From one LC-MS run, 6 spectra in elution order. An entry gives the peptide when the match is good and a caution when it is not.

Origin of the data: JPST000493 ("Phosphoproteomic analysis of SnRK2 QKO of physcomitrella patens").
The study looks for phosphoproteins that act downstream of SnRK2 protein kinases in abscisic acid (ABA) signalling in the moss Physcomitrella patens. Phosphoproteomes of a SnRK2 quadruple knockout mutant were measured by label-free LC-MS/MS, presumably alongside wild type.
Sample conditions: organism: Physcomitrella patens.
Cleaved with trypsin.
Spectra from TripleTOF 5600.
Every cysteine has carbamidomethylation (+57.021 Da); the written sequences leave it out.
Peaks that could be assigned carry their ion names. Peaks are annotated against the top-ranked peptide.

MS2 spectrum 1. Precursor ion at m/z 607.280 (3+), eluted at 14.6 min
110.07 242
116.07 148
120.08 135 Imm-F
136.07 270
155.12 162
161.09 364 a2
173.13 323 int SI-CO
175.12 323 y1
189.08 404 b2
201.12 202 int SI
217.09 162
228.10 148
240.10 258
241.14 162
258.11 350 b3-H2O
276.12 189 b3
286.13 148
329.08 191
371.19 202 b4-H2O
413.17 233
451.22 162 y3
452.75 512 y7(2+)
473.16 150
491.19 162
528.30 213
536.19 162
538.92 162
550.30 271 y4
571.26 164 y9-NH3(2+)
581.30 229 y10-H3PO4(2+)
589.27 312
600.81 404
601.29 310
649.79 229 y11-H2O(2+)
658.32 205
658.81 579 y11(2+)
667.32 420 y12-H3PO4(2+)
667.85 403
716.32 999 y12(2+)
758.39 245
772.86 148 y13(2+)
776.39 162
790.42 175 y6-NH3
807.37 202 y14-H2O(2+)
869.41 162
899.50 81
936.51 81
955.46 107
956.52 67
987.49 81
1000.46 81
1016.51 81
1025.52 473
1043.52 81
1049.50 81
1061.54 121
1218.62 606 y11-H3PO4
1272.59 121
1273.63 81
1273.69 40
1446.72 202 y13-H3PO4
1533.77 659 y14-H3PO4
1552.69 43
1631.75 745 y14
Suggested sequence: TSSIDGTSS(ph)PTRVFER [low, 40%]; or TSSIDGT(ph)SSPTRVFER [very low, 35%]; or TSSIDGTS(ph)SPTRVFER [very low, 25%]
The fragments leave the site open.
Precursor neutral mass: 1818.818 Da

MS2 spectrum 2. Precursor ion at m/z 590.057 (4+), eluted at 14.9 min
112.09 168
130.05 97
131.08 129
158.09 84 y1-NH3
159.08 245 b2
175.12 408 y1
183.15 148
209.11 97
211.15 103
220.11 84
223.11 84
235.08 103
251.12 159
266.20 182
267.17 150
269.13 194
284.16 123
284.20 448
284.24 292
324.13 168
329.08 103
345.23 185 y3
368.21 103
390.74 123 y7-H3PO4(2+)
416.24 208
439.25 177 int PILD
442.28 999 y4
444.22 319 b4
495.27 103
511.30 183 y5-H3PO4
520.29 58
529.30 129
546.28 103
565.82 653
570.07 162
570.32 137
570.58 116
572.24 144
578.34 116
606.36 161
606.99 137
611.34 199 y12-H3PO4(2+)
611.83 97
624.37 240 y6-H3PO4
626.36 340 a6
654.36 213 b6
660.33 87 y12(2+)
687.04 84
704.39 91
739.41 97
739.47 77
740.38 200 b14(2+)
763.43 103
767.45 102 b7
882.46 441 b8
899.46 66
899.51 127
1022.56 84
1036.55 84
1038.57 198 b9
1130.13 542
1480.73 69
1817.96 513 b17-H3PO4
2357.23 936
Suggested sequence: SAERPILDRPTGADRLS(ph)PGLR [very high, 99%]
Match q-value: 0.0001
Precursor neutral mass: 2356.199 Da

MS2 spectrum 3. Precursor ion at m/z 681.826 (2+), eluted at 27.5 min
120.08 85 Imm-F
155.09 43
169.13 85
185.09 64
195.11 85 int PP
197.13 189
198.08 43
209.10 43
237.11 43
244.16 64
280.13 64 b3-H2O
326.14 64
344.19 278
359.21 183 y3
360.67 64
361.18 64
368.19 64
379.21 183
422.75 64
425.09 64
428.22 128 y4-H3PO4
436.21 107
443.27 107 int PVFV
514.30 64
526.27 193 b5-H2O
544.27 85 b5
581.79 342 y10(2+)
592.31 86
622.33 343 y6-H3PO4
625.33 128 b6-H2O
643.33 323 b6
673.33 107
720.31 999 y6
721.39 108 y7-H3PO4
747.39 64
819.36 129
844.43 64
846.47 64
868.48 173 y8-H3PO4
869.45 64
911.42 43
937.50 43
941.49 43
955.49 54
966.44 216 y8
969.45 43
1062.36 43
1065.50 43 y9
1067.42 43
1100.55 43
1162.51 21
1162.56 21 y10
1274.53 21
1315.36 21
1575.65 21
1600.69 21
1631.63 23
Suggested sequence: EAPVFVPPS(ph)PSR [very high, 98%]
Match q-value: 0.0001
Precursor neutral mass: 1361.637 Da

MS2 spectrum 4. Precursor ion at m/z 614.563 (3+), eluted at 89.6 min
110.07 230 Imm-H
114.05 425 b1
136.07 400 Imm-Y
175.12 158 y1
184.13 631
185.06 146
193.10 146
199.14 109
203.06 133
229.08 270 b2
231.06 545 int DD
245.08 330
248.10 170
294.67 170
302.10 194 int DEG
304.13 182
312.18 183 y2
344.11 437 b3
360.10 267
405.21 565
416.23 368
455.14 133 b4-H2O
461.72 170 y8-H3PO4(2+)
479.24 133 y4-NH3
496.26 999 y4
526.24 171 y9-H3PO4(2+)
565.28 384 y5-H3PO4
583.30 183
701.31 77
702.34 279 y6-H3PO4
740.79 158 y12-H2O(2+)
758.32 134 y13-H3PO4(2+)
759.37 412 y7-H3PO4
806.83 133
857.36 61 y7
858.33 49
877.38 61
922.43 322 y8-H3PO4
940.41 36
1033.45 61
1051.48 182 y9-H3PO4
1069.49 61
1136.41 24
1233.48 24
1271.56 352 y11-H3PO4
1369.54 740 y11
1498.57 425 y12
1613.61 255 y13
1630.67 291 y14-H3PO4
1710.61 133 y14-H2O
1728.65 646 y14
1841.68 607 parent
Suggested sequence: (ac)-ADDEGYEYGHS(ph)PSHR [very high, 99%]
Precursor neutral mass: 1840.667 Da

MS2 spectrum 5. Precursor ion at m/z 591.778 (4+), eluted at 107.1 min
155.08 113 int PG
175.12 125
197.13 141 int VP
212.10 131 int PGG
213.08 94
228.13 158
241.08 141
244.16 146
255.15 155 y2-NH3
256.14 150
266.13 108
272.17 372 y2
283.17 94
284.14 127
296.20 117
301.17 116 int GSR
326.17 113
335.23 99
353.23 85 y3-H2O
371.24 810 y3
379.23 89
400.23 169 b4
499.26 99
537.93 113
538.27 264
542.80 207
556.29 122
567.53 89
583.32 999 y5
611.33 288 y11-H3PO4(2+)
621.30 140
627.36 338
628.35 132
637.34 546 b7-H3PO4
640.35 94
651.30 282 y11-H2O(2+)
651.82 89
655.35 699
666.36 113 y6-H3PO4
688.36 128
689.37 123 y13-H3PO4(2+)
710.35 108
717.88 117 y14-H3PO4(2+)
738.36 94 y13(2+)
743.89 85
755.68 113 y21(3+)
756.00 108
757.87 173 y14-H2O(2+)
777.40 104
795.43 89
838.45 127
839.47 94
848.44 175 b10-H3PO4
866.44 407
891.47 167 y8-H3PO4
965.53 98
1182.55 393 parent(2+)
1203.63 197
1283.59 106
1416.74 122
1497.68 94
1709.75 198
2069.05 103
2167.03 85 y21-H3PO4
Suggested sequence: VGSRPGT(ph)PGGVSSRPQT(ph)PDVPR [low, 40%]; or VGSRPGTPGGVSS(ph)RPQT(ph)PDVPR [very low, 30%]; or VGSRPGTPGGVS(ph)SRPQT(ph)PDVPR [very low, 20%]
The fragments leave the site open.
Precursor neutral mass: 2363.083 Da

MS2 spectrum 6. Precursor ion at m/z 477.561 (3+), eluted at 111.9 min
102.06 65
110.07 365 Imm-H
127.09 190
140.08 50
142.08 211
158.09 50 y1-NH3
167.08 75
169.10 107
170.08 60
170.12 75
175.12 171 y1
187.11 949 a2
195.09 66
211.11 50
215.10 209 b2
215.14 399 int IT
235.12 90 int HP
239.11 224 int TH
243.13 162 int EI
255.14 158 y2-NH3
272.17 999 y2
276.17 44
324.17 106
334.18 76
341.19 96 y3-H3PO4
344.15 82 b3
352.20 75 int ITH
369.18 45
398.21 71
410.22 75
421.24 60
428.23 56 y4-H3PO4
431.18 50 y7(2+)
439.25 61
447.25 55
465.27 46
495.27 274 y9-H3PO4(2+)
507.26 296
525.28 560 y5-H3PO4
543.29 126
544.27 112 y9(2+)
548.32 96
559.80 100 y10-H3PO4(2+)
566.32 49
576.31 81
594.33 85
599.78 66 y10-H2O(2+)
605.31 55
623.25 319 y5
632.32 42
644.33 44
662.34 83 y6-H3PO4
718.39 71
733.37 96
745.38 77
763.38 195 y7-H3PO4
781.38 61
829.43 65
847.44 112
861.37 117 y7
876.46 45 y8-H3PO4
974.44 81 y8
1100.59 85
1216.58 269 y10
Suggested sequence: DVEIITHPSS(ph)PR [high, 95%]
Precursor neutral mass: 1429.661 Da